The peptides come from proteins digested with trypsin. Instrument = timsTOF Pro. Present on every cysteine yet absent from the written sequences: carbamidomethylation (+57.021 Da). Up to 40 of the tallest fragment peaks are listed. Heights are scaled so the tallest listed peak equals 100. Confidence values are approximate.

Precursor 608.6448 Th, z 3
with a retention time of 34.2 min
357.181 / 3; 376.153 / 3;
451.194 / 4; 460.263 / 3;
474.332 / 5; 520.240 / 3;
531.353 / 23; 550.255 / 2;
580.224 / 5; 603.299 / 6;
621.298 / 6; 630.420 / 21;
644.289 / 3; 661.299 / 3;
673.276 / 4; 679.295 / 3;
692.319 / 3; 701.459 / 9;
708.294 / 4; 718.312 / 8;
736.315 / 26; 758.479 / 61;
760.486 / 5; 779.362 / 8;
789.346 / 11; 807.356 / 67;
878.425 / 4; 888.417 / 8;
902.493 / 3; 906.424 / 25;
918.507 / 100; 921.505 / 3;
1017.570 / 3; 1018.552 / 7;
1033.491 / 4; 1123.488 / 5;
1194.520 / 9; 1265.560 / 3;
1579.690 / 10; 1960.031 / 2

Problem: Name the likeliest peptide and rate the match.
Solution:
  VQEYTDAVCGAVGTLLK (high, 99%)

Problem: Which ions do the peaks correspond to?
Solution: {"b3": 357.181, "y4": 474.332, "b4": 520.240, "y5": 531.353, "b5": 621.298, "y6": 630.420, "y7": 701.459, "b6-H2O": 718.312, "b6": 736.315, "y8": 758.479, "a7": 779.362, "b7-H2O": 789.346, "b7": 807.356, "a8": 878.425, "b8-H2O": 888.417, "b8": 906.424, "y9": 918.507, "y10": 1017.570, "b10": 1123.488, "b11": 1194.520}

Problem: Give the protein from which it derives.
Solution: Uncharacterized protein (AM587_10004340, A0A0W8CW84), residues 2749 to 2765.

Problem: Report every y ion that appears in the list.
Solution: y4, y5, y6, y7, y8, y9 and y10.

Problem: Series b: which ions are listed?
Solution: b3, b4, b5, b6, b7, b8, b10 and b11.